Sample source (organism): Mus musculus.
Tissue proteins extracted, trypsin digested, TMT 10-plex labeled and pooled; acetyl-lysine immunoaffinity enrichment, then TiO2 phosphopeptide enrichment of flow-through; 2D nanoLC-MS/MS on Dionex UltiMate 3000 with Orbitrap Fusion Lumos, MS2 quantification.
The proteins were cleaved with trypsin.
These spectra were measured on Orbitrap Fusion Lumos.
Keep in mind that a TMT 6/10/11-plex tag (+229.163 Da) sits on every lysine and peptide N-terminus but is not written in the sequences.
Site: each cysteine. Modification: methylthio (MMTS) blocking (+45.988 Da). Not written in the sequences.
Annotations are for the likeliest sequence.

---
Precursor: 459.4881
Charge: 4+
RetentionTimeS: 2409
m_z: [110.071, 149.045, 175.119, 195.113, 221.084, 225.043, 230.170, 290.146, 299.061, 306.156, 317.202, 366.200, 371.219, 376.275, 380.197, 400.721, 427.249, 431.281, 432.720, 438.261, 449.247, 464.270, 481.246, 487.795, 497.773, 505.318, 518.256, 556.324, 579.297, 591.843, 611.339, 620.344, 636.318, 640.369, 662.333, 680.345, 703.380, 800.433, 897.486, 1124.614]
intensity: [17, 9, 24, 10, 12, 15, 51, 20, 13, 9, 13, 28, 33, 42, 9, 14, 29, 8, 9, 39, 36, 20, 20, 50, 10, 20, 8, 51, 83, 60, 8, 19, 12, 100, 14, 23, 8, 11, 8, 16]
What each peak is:
mz,ion
376.275,y1 +K
505.318,y2 +E
620.344,y3 +D
432.720,y5++ +PM(+15.99)
481.246,y6++ +P
317.202,b1 +S
464.270,b2 +F
579.297,b3 +D
680.345,b4 +T
703.380,y4-CH4SO
800.433,y5-CH4SO
400.721,y5-CH4SO++
897.486,y6-CH4SO
449.247,y6-CH4SO++
662.333,b4-H2O
230.170,tag ion
Assignment: SFDTPPPPM(+15.99)DEK (99%)
Modifications: oxidation on M9
Elemental formula: C76[13C]8H129N15[15N]2O26S
Precursor mass error: +0.5 ppm
Explained intensity: 40%
Bond coverage: 9 of 11
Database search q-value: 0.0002
Source protein: Phosphoglycerate mutase 2 (Pgam2, O70250)
Protein's organism: Mus musculus
Measured neutral mass: 1833.923 Da